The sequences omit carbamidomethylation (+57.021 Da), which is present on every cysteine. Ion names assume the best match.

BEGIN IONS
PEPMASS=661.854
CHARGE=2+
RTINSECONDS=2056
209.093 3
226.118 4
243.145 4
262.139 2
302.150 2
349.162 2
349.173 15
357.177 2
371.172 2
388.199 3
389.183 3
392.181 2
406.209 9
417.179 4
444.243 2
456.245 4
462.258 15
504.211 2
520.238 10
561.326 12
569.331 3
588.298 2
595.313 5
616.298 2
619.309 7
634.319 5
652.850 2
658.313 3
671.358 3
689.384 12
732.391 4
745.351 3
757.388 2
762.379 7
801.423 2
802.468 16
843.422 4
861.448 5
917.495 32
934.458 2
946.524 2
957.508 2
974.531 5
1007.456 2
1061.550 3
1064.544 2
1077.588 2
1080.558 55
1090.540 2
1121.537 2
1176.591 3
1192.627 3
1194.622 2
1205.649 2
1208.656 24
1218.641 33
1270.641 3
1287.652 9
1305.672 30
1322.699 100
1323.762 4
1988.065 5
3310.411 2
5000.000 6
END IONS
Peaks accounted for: 262.139 -> y2+; 349.173 -> y3+; 462.258 -> y4+; 561.326 -> y5+; 689.384 -> y6+; 802.468 -> y7+; 917.495 -> y8+; 1080.558 -> y9+; 1208.656 -> y10+; 243.145 -> b2+; 406.209 -> b3+; 634.319 -> b5+; 762.379 -> b6+; 861.448 -> b7+; 974.531 -> b8+; 1176.591 -> b10+; 444.243 -> y4-H2O+; 226.118 -> b2-NH3+; 388.199 -> b3-H2O+; 389.183 -> b3-NH3+; 504.211 -> b4-NH3+; 745.351 -> b6-NH3+; 957.508 -> b8-NH3+; 652.850 -> p-H2O++; 1322.699 -> p+; 357.177 -> int DLQ; 392.181 -> int YDL; 456.245 -> int DLQV; 520.238 -> int YDLQ
Hits:
* NKYDLQVLSDK, near certain
Modified residues: none | Elemental formula: C58H95N15O20 | Calculated monoisotopic mass: 1321.6878 Da | Explained intensity: 69% | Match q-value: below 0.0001

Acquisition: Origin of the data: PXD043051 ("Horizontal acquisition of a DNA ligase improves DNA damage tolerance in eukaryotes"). Sampled organism(s): Adineta vaga. Recorded for this sample: material: whole animal soluble protein extract. Digestion protease: trypsin. Mass spectrometer used: timsTOF Pro.